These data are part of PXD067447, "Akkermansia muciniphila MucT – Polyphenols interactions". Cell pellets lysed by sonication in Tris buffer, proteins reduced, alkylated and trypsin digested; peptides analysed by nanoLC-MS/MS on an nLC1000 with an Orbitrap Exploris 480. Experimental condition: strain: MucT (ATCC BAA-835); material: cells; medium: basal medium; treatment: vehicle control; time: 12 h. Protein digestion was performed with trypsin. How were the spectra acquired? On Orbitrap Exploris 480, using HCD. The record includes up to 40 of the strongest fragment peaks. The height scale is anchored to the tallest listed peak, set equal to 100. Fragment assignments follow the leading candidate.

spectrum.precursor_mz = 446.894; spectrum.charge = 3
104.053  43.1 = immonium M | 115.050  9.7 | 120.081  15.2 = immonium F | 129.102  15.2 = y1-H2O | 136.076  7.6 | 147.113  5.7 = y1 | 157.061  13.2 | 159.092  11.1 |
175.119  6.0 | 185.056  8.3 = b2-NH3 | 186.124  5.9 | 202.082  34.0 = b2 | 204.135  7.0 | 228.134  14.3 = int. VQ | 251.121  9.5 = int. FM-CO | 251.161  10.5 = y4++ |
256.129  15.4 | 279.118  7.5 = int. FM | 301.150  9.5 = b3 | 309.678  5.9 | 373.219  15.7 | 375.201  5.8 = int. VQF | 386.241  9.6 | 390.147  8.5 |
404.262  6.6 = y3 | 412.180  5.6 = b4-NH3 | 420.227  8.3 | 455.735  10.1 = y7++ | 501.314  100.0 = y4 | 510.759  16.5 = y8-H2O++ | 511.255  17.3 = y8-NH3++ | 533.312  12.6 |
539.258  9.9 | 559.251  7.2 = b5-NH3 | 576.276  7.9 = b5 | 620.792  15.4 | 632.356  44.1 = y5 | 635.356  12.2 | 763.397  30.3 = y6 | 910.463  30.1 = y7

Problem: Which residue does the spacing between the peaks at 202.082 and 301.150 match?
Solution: With a residue mass of 99.068, valine (V) matches the gap of 99.068.

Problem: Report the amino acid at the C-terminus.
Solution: The residue is lysine (K).

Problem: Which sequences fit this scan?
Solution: SNVQFMMPTRK, firm, 99%

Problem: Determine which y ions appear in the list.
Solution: y1, y3, y4, y5, y6 and y7.

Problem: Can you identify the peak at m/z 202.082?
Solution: The ion observed at m/z 202.082 is b2. It represents the first 2 residues (SN), charge 1+.

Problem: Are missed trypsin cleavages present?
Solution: 1, C-terminal to R10.